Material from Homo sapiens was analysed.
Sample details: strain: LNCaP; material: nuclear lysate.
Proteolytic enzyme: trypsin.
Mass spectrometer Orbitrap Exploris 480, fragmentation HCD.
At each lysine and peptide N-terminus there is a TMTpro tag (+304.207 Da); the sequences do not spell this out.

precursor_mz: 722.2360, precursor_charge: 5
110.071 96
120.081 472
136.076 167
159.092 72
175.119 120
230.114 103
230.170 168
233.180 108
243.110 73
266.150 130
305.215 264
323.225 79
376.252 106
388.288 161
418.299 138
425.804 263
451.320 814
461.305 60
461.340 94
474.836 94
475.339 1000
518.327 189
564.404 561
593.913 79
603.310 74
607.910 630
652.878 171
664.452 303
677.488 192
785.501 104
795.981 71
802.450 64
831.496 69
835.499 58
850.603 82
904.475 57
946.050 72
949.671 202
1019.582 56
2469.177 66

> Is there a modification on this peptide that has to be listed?
No, nothing to report.

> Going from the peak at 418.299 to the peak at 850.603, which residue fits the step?
The gap amounts to 432.304; the matching residue is lysine (K) with a TMTpro tag at residue mass 432.302.

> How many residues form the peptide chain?
It has 24 residues.

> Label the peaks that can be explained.
y1 451.320
y2 564.404
y3 677.488
y11^2 795.981
y12^2 831.496
y14^2 946.050
y15^2 1019.582
b1 418.299
b2 850.603
b2^2 425.804
b3 949.671
b3^2 475.339
b6^2 607.910
b7^2 664.452
b9^2 785.501
int TQ 230.114
int NQ 243.110
int PPA 266.150
imm. F 120.081
whole tag 305.215

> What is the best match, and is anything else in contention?
  LKVPPAINQFTQALDRQTATQLLK (prob. 99%)

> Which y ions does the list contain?
y1, y2, y3, y11, y12, y14 and y15.